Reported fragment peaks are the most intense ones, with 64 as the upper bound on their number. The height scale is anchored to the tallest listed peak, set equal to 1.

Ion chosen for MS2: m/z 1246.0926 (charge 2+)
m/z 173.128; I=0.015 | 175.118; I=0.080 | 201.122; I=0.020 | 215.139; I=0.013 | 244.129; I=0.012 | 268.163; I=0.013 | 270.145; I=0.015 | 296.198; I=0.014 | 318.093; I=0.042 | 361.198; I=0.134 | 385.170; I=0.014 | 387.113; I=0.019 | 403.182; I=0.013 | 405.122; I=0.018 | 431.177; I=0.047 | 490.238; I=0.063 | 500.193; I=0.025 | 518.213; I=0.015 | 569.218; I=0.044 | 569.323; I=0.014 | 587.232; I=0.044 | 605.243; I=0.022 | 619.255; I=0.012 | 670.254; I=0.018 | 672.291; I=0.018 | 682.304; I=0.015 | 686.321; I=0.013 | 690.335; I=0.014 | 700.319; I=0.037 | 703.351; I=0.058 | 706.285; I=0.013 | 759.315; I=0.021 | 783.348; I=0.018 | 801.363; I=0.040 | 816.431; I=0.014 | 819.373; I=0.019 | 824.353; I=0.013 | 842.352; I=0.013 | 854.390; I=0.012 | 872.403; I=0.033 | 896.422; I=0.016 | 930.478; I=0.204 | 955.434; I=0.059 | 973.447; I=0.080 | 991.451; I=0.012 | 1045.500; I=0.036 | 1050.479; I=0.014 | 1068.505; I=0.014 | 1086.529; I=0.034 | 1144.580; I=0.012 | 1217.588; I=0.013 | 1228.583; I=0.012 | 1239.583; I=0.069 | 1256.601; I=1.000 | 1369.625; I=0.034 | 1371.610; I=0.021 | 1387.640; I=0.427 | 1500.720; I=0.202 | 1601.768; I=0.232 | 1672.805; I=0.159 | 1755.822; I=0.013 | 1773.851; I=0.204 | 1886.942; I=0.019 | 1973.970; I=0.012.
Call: LSDDSSLTATLMPNDNLNVEWR [0.99]
Monoisotopic mass: 2490.1697 Da
Explained intensity: 88%
Bond coverage: 17 of 21
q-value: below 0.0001
Order not fixed by the main ion series: L1-S2, P13-N14, N18-V19
What each peak is:
m/z 173.128; I=0.015 = a2 | 175.118; I=0.080 = y1 | 201.122; I=0.020 = b2 | 215.139; I=0.013 = int LT | 244.129; I=0.012 = ? | 268.163; I=0.013 = ? | 270.145; I=0.015 = ? | 296.198; I=0.014 = ? | 318.093; I=0.042 = int SDD | 361.198; I=0.134 = y2 | 385.170; I=0.014 = ? | 387.113; I=0.019 = ? | 403.182; I=0.013 = a4 | 405.122; I=0.018 = int SDDS | 431.177; I=0.047 = b4 | 490.238; I=0.063 = y3 | 500.193; I=0.025 = b5-H2O | 518.213; I=0.015 = b5 | 569.218; I=0.044 = ? | 569.323; I=0.014 = ? | 587.232; I=0.044 = b6-H2O | 605.243; I=0.022 = b6 | 619.255; I=0.012 = ? | 670.254; I=0.018 = ? | 672.291; I=0.018 = ? | 682.304; I=0.015 = ? | 686.321; I=0.013 = y5-NH3 | 690.335; I=0.014 = ? | 700.319; I=0.037 = b7-H2O | 703.351; I=0.058 = y5 | 706.285; I=0.013 = ? | 759.315; I=0.021 = ? | 783.348; I=0.018 = ? | 801.363; I=0.040 = b8-H2O | 816.431; I=0.014 = y6 | 819.373; I=0.019 = b8 | 824.353; I=0.013 = ? | 842.352; I=0.013 = ? | 854.390; I=0.012 = ? | 872.403; I=0.033 = b9-H2O | 896.422; I=0.016 = ? | 930.478; I=0.204 = y7 | 955.434; I=0.059 = ? | 973.447; I=0.080 = b10-H2O | 991.451; I=0.012 = b10 | 1045.500; I=0.036 = y8 | 1050.479; I=0.014 = ? | 1068.505; I=0.014 = ? | 1086.529; I=0.034 = b11-H2O | 1144.580; I=0.012 = ? | 1217.588; I=0.013 = ? | 1228.583; I=0.012 = ? | 1239.583; I=0.069 = y10-NH3 | 1256.601; I=1.000 = y10 | 1369.625; I=0.034 = y11-H2O | 1371.610; I=0.021 = ? | 1387.640; I=0.427 = y11 | 1500.720; I=0.202 = y12 | 1601.768; I=0.232 = y13 | 1672.805; I=0.159 = y14 | 1755.822; I=0.013 = ? | 1773.851; I=0.204 = y15 | 1886.942; I=0.019 = y16 | 1973.970; I=0.012 = y17.

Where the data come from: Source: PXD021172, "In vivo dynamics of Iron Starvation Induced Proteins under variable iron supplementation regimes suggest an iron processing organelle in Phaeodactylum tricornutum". Sample from Phaeodactylum tricornutum. Experimental condition: material: cells. Protein cleavage by trypsin. The measurements were made on Q Exactive Plus.